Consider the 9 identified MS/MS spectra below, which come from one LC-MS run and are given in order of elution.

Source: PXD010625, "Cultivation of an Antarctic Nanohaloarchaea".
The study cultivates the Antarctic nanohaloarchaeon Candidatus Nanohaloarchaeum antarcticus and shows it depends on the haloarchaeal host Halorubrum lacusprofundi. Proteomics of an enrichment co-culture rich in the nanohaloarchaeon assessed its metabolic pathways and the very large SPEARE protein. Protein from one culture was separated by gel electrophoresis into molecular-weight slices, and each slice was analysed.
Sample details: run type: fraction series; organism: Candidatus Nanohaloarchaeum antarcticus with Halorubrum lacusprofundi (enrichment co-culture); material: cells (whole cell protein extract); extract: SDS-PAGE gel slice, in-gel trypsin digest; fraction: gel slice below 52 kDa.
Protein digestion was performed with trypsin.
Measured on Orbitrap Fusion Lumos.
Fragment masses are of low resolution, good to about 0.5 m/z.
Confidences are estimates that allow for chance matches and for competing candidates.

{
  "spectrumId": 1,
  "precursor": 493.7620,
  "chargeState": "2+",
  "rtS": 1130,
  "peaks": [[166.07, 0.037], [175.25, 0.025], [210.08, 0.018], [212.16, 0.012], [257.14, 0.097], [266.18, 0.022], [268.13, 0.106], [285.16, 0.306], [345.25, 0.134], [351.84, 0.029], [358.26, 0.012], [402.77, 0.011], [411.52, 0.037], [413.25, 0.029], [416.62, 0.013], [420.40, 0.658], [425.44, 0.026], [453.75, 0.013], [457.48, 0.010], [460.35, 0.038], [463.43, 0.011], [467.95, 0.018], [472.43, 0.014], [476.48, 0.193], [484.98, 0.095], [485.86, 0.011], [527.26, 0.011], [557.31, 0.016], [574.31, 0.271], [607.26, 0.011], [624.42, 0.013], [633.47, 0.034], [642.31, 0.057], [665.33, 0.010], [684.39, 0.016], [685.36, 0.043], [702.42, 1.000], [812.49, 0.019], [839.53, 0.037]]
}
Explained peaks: 175.25 y1, 345.25 y3, 460.35 y4, 574.31 y5, 702.42 y6, 351.84 y6 2+, 839.53 y7, 420.40 y7 2+, 285.16 b2, 413.25 b3, 527.26 b4, 642.31 b5, 685.36 y6-NH3, 268.13 b2-NH3, 257.14 a2, 484.98 precursor-H2O 2+
Possible peptides:
#1 FHKNDGIR | 0.99
Theoretical neutral mass: 985.5094 Da
Precursor mass error: +0.1 ppm
Matched intensity: 84%
Bond coverage: 6 of 7
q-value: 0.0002

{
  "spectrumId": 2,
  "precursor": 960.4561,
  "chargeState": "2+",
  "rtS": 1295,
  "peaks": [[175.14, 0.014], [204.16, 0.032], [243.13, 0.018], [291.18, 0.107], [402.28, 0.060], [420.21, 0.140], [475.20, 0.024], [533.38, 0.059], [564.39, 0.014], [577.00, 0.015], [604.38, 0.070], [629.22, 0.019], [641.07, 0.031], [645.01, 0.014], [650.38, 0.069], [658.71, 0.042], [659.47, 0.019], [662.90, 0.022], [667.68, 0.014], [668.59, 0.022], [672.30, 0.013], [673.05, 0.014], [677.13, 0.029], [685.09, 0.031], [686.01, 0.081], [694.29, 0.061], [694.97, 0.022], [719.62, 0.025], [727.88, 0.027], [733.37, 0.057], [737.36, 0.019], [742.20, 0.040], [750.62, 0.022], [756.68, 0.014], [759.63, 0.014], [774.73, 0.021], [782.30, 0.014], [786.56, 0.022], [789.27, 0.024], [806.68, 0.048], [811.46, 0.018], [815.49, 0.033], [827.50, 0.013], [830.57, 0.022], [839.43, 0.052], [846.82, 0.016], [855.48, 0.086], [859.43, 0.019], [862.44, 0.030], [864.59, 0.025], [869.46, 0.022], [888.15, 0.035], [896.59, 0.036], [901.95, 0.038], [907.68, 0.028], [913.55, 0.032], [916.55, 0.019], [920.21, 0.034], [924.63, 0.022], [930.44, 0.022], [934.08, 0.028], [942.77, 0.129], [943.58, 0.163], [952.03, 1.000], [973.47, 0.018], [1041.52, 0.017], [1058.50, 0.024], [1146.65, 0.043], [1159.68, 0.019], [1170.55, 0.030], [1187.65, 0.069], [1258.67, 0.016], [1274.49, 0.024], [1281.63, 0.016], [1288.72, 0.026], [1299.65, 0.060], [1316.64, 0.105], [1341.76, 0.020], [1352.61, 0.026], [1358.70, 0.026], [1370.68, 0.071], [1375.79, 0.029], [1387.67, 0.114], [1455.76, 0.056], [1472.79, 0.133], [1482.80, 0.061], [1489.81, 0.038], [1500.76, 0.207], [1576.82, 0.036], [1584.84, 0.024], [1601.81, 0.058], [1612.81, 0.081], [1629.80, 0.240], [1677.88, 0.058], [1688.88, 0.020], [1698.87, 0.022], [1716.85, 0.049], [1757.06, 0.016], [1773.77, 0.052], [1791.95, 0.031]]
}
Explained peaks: 204.16 y2, 291.18 y3, 420.21 y4, 533.38 y5, 604.38 y6, 733.37 y7, 862.44 y8, 1146.65 y10, 1375.79 y12, 1489.81 y13, 1576.82 y14, 1677.88 y15, 839.43 y15 2+, 1791.95 y16, 896.59 y16 2+, 243.13 b2, 930.44 b8, 1058.50 b9, 1187.65 b10, 1316.64 b11, 1387.67 b12, 1500.76 b13, 1629.80 b14, 1716.85 b15, 1773.77 b16, 402.28 y4-H2O, 1358.70 y12-NH3, 913.55 b8-NH3, 1041.52 b9-NH3, 1170.55 b10-NH3, 1299.65 b11-NH3, 1370.68 b12-NH3, 1482.80 b13-H2O, 1612.81 b14-NH3, 1698.87 b15-H2O, 1288.72 a11, 1601.81 a14, 1472.79 y13-NH3 or a13
Possible peptides:
#1 QNTSNTQRQEEAIESGK | 0.99
Theoretical neutral mass: 1918.8981 Da
Precursor mass error: -0.2 ppm
Matched intensity: 46%
Bond coverage: 15 of 16
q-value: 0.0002

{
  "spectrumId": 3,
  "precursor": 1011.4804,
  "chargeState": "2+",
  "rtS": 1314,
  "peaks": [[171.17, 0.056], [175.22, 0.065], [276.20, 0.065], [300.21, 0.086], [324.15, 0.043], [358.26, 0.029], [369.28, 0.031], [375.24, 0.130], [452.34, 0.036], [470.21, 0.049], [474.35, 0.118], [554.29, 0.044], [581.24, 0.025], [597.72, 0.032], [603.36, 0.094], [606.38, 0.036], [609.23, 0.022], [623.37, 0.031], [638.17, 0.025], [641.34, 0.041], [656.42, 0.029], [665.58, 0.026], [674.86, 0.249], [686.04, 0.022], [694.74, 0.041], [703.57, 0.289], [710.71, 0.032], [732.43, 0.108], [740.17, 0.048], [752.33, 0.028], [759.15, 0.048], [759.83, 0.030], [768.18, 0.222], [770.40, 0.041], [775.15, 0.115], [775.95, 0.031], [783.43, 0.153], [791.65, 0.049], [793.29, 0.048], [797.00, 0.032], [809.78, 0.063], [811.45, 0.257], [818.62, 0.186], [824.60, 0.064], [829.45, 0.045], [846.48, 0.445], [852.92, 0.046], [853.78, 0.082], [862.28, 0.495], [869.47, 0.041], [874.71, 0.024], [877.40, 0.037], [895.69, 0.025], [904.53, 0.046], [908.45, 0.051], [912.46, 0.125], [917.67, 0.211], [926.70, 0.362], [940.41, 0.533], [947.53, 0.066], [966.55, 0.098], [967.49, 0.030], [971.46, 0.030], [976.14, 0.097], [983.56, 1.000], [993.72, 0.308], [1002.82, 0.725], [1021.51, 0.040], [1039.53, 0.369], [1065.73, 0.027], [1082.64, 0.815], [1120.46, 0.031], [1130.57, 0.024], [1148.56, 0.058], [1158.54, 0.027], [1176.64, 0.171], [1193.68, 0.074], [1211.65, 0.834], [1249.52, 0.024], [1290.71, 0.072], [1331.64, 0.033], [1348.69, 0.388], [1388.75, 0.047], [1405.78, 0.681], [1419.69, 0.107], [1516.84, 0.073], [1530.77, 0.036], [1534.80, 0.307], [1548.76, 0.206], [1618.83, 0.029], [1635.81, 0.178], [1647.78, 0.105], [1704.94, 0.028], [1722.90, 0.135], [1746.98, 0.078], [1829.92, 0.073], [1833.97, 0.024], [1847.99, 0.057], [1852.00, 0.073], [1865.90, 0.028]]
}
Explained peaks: 175.22 y1, 276.20 y2, 375.24 y3, 474.35 y4, 603.36 y5, 732.43 y6, 846.48 y7, 983.56 y8, 1082.64 y9, 1211.65 y10, 606.38 y10 2+, 1348.69 y11, 674.86 y11 2+, 1405.78 y12, 703.57 y12 2+, 1534.80 y13, 768.18 y13 2+, 1635.81 y14, 818.62 y14 2+, 1722.90 y15, 862.28 y15 2+, 1852.00 y16, 926.70 y16 2+, 976.14 y17 2+, 171.17 b2, 300.21 b3, 811.45 b8, 940.41 b9, 1039.53 b10, 1176.64 b11, 1290.71 b12, 1419.69 b13, 1548.76 b14, 775.15 b14 2+, 1647.78 b15, 1746.98 b16, 1847.99 b17, 358.26 y3-NH3, 829.45 y7-NH3, 966.55 y8-NH3, 1193.68 y10-H2O, 1331.64 y11-NH3, 1388.75 y12-NH3, 1516.84 y13-H2O, 1618.83 y14-NH3, 1704.94 y15-H2O, 1833.97 y16-H2O, 917.67 y16-H2O 2+, 369.28 b4-H2O, 470.21 b5-H2O, 656.42 b7-H2O, 1021.51 b10-H2O, 1158.54 b11-H2O, 1530.77 b14-H2O, 1829.92 b17-H2O, 783.43 a8, 912.46 a9, 1148.56 a11, 1002.82 precursor-H2O 2+, 967.49 y8-NH3 M+1
Possible peptides:
#1 AVESTEGHEVHNEEVVTR | 0.99
Theoretical neutral mass: 2020.9450 Da
Precursor mass error: +0.6 ppm
Matched intensity: 87%
Bond coverage: 17 of 17
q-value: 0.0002

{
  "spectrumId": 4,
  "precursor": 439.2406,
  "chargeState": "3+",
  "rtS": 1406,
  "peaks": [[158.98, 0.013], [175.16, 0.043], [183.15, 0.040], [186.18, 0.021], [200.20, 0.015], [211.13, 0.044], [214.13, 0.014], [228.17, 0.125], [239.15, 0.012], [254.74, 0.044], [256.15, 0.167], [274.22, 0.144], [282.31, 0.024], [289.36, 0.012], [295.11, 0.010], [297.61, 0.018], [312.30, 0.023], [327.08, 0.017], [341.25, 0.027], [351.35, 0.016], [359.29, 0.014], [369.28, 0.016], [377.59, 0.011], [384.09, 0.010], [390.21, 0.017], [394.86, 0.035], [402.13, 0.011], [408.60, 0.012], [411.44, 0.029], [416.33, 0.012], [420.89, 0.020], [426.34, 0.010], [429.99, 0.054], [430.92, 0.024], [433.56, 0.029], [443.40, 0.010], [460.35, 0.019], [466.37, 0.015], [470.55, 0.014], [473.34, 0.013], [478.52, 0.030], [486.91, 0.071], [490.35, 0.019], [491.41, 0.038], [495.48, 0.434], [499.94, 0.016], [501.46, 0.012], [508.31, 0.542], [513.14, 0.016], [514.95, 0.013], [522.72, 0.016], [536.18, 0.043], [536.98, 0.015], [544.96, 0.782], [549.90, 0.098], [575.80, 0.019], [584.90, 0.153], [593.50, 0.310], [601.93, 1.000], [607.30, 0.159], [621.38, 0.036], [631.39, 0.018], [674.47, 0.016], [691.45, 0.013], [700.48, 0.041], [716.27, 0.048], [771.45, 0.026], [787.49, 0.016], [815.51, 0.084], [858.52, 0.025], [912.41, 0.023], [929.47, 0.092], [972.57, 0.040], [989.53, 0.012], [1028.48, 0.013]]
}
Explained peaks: 175.16 y1, 274.22 y2, 394.86 y7 2+, 495.48 y9 2+, 544.96 y10 2+, 601.93 y11 2+, 228.17 b2, 700.48 b7, 256.15 y2-H2O, 771.45 y7-NH3, 858.52 y8-NH3, 972.57 y9-NH3, 211.13 b2-NH3, 433.56 precursor-H2O 3+
Possible peptides:
#1 LNVNSATRGEVR | 0.99
Theoretical neutral mass: 1314.7004 Da
Precursor mass error: -0.3 ppm
Matched intensity: 53%
Bond coverage: 7 of 11
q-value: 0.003

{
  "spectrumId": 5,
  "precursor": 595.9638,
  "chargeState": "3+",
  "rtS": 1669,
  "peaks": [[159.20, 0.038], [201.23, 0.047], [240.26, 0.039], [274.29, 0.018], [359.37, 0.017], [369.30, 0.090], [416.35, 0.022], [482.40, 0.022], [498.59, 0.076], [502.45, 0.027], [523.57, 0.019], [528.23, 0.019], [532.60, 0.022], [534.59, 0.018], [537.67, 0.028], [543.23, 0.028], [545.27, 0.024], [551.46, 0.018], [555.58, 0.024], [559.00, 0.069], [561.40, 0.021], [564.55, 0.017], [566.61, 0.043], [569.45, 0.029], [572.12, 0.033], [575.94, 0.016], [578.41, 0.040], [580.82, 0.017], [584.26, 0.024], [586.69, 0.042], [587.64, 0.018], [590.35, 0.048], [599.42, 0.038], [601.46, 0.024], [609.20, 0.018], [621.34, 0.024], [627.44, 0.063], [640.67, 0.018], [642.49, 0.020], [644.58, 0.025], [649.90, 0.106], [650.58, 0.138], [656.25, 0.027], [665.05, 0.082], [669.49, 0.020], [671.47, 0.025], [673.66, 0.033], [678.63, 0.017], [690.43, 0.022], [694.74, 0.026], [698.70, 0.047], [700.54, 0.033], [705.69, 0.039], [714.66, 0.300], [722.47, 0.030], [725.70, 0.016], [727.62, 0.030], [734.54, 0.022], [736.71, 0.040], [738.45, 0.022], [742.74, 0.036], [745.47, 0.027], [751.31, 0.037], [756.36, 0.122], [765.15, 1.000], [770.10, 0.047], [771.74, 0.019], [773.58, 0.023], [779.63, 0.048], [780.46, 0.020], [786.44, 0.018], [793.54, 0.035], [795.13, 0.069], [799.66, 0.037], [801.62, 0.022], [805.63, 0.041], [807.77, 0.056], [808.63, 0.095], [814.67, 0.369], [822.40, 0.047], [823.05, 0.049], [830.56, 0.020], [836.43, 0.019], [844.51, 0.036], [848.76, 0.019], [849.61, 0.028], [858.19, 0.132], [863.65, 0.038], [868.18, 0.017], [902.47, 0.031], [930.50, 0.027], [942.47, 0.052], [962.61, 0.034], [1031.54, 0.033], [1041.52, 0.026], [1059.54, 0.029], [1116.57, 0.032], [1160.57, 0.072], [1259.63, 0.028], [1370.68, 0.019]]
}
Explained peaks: 369.30 y3, 627.44 y5, 756.36 y6, 942.47 y7, 1041.52 y8, 599.42 y9 2+, 649.90 y10 2+, 714.66 y11 2+, 765.15 y12 2+, 814.67 y13 2+, 858.19 y14 2+, 745.47 b7, 844.51 b8, 738.45 y6-H2O, 240.26 b3-H2O
Possible peptides:
#1 ASVTETRVWEEEPPR | 0.99
Theoretical neutral mass: 1784.8693 Da
Precursor mass error: +0.1 ppm
Matched intensity: 46%
Bond coverage: 11 of 14
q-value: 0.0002

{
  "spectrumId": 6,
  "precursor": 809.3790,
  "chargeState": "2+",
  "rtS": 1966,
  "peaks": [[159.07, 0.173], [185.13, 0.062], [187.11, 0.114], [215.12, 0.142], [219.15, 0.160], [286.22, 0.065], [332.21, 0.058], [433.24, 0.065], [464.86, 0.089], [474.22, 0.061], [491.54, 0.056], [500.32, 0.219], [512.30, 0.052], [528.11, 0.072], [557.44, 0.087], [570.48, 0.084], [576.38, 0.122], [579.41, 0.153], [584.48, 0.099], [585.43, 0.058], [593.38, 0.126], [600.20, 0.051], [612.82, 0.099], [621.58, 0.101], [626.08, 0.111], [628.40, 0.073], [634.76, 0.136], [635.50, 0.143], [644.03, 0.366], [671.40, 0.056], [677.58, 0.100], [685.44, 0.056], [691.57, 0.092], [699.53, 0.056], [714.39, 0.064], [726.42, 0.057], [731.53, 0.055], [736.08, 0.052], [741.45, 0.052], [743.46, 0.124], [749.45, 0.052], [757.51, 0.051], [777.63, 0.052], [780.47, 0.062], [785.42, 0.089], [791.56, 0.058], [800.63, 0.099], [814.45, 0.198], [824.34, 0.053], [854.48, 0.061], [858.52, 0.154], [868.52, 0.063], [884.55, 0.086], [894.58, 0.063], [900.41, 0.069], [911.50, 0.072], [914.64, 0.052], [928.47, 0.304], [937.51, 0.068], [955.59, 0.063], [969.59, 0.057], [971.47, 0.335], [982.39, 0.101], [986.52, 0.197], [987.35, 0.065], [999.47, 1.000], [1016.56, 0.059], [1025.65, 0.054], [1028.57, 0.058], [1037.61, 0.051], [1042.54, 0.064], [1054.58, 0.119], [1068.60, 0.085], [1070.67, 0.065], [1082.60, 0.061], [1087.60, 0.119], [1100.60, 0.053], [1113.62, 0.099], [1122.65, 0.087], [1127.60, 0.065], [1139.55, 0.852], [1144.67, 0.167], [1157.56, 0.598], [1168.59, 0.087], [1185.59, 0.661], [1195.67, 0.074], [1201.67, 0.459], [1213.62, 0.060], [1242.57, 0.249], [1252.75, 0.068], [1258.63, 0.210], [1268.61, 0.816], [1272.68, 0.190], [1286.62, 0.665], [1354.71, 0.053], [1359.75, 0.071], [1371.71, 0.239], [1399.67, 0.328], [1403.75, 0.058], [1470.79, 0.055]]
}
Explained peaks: 219.15 y2, 332.21 y3, 433.24 y4, 1403.75 y13, 215.12 b2, 286.22 b3, 557.44 b5, 628.40 b6, 685.44 b7, 814.45 b8, 928.47 b9, 464.86 b9 2+, 999.47 b10, 500.32 b10 2+, 1185.59 b11, 593.38 b11 2+, 1286.62 b12, 644.03 b12 2+, 1399.67 b13, 1470.79 b14, 911.50 b9-NH3, 982.39 b10-NH3, 1168.59 b11-NH3, 1268.61 b12-H2O, 187.11 a2, 971.47 a10, 1157.56 a11, 1258.63 a12, 1371.71 a13, 800.63 precursor-H2O 2+, 159.07 Imm-W
Possible peptides:
#1 DVADRAGENAWTLAE | 0.99
Theoretical neutral mass: 1616.7431 Da
Precursor mass error: +0.2 ppm
Matched intensity: 53%
Bond coverage: 12 of 14
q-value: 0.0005

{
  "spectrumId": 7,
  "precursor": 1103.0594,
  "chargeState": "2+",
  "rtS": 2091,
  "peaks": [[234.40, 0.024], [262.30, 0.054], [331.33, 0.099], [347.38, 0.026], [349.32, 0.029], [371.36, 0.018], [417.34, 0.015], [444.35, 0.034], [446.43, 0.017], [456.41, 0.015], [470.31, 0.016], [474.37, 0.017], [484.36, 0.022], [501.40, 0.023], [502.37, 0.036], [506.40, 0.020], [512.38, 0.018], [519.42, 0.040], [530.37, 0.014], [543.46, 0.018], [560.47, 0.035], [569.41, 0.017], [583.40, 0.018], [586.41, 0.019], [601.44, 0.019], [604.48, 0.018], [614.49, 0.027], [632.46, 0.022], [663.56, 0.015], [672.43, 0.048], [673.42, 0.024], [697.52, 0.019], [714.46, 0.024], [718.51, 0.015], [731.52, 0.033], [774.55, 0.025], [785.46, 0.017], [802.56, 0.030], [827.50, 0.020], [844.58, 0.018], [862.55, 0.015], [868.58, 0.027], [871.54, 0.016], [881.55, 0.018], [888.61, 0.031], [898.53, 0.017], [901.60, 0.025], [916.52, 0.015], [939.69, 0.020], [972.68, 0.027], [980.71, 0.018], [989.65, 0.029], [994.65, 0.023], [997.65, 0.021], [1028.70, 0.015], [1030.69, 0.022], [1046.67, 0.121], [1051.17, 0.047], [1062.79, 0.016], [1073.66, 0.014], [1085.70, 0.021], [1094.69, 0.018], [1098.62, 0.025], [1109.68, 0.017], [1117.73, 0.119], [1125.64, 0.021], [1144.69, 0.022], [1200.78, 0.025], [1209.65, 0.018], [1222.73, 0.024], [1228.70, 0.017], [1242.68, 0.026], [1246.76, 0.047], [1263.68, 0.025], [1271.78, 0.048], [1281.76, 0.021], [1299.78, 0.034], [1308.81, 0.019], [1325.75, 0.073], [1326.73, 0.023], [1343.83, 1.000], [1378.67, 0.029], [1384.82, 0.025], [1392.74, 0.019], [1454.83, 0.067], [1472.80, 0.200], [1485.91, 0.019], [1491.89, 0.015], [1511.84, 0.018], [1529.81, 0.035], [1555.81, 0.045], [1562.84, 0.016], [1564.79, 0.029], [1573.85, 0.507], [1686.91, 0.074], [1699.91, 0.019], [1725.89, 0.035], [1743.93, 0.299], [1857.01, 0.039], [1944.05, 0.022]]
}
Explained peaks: 347.38 y3, 446.43 y4, 560.47 y5, 774.55 y7, 888.61 y8, 989.65 y9, 1046.67 y10, 1117.73 y11, 1246.76 y12, 1343.83 y13, 672.43 y13 2+, 1472.80 y14, 1573.85 y15, 1686.91 y16, 1743.93 y17, 1857.01 y18, 1944.05 y19, 262.30 b2, 349.32 b3, 519.42 b5, 632.46 b6, 1325.75 y13-H2O, 1454.83 y14-H2O, 1555.81 y15-H2O, 1725.89 y17-H2O, 331.33 b3-H2O, 444.35 b4-H2O, 501.40 b5-H2O, 502.37 b5-NH3, 614.49 b6-H2O, 1299.78 b13-H2O
Possible peptides:
#1 NFSIGITEPEAGTNTLNVATR | 0.99
Theoretical neutral mass: 2204.1073 Da
Precursor mass error: -1.4 ppm
Matched intensity: 69%
Bond coverage: 16 of 20
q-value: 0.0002

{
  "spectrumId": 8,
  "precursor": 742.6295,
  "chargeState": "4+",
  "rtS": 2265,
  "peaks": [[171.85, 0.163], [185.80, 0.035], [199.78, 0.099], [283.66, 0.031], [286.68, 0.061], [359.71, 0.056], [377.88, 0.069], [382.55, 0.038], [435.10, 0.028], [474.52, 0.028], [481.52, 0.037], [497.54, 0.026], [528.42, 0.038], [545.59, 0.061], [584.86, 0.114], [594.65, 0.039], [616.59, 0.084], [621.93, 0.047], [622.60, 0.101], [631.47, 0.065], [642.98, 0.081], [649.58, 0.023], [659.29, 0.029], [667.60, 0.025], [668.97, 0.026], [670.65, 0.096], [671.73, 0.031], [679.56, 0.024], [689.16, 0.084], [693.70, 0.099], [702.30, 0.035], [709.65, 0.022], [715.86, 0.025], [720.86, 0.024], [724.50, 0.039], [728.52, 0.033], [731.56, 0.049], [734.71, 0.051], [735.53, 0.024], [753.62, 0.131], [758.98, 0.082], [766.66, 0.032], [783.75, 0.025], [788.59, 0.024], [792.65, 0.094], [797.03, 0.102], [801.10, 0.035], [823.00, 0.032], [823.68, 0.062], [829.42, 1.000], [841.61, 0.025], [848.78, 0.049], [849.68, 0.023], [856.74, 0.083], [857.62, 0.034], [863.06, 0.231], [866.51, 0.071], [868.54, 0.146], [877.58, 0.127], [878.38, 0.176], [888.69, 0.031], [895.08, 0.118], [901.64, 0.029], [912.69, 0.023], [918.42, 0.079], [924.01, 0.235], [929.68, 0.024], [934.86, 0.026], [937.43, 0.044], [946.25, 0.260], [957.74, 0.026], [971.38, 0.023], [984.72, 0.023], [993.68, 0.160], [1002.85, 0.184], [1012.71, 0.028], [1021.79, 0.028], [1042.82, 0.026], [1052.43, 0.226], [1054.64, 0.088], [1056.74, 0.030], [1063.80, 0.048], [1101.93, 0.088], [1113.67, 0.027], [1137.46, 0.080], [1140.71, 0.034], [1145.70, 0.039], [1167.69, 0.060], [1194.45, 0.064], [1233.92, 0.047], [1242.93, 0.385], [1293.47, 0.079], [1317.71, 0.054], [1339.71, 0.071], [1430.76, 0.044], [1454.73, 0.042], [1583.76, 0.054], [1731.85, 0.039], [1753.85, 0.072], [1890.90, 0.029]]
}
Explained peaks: 474.52 y4, 545.59 y5, 616.59 y6, 753.62 y7, 868.54 y8, 1054.64 y9, 1167.69 y10, 1339.71 y12, 670.65 y12 2+, 1454.73 y13, 1583.76 y14, 792.65 y14 2+, 1753.85 y16, 877.58 y16 2+, 1890.90 y17, 946.25 y17 2+, 1002.85 y18 2+, 1052.43 y19 2+, 1101.93 y20 2+, 1137.46 y21 2+, 1194.45 y22 2+, 1242.93 y23 2+, 1293.47 y24 2+, 895.08 y25 3+, 924.01 y26 3+, 766.66 b8, 957.74 b19 2+, 993.68 y18-H2O 2+, 856.74 y24-H2O 3+
Possible peptides:
#1 VVSPTPNAVVLHGIEDGDLWDHAADLAR | 0.99
Theoretical neutral mass: 2966.4886 Da
Precursor mass error: +0.1 ppm
Matched intensity: 42%
Bond coverage: 21 of 27
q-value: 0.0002

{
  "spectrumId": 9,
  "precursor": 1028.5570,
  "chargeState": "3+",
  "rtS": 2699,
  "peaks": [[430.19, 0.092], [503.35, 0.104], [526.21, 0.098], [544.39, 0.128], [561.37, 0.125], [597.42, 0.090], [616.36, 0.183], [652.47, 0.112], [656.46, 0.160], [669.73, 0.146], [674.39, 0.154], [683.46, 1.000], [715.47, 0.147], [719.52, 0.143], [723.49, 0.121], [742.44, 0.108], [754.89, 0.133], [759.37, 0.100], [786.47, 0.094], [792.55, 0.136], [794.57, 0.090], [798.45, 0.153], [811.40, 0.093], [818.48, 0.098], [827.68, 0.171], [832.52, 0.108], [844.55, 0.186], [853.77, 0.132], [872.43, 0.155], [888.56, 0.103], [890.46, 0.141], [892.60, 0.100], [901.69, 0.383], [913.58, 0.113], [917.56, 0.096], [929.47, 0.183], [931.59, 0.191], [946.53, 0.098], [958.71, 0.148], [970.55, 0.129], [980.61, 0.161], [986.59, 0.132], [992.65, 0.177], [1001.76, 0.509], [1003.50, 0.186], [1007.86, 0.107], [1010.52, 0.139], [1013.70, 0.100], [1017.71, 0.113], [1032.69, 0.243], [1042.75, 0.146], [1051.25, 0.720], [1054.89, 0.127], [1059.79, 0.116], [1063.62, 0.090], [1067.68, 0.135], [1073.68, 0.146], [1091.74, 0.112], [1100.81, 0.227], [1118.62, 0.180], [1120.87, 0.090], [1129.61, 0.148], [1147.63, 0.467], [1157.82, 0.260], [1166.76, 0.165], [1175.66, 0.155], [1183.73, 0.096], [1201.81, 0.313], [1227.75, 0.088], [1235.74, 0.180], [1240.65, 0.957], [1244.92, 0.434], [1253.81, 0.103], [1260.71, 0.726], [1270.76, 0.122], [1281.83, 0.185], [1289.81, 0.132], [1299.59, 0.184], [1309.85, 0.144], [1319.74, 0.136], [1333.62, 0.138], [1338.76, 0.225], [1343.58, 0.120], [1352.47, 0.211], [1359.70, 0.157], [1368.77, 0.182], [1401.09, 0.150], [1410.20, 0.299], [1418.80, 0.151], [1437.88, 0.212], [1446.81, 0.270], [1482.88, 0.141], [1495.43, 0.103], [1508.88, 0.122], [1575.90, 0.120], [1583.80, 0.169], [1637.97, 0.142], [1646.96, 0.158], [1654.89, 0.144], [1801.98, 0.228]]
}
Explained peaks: 503.35 y4, 616.36 y5, 715.47 y6, 844.55 y7, 931.59 y8, 1032.69 y9, 1147.63 y10, 1260.71 y11, 1359.70 y12, 1446.81 y13, 1575.90 y14, 1646.96 y15, 901.69 y17 2+, 652.47 b6, 723.49 b7, 794.57 b8, 980.61 b10, 1067.68 b11, 1166.76 b12, 1281.83 b13, 1338.76 b14, 1437.88 b15, 719.52 b15 2+, 1508.88 b16, 754.89 b16 2+, 1637.97 b17, 1120.87 b23 2+, 913.58 y8-H2O, 1129.61 y10-H2O, 1017.71 b21-H2O 2+, 1253.81 a13
Possible peptides:
#1 RVGLLLAAGESVDGVAESVIDTSEVINTLR | 0.99
Theoretical neutral mass: 3082.6510 Da
Precursor mass error: -0.6 ppm
Matched intensity: 31%
Bond coverage: 20 of 29
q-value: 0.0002